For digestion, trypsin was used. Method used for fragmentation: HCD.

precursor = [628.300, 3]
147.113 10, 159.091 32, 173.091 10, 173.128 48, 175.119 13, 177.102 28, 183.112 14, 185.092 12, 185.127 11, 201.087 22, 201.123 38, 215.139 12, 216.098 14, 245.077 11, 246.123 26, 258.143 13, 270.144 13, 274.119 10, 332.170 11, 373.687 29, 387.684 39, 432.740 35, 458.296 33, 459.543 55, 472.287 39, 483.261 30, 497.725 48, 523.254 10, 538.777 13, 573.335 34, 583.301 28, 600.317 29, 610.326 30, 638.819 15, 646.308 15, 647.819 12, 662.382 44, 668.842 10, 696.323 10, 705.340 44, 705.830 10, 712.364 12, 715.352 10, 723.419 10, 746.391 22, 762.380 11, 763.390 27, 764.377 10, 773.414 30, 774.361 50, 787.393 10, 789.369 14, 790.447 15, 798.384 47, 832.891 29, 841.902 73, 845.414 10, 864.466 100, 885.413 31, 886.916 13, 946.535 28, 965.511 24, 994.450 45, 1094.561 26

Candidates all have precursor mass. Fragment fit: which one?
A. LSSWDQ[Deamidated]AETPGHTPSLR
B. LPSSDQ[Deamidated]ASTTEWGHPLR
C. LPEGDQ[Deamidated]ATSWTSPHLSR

A, i.e. LSSWDQ[Deamidated]AETPGHTPSLR.

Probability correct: 99%
Fragment matches: 159.091 Imm-W; 173.091 int(Q[Deamidated]A-CO); 173.128 a2; 175.119 y1; 183.112 b2-H2O; 185.092 int(PS); 201.087 int(Q[Deamidated]A); 201.123 b2; 245.077 int(DQ[Deamidated]); 246.123 int(SW-CO); 270.144 b3-H2O; 274.119 int(SW); 432.740 y8(2+); 472.287 y4; 483.261 y9(2+); 538.777 y10-H2O(2+); 573.335 y5; 583.301 y11(2+); 638.819 y12-H2O(2+); 647.819 y12(2+); 696.323 y13-H2O(2+); 705.340 y13(2+); 789.369 y14-H2O(2+); 798.384 y14(2+); 832.891 y15-H2O(2+); 841.902 y15(2+); 864.466 y8; 885.413 y16(2+); 965.511 y9; 1094.561 y10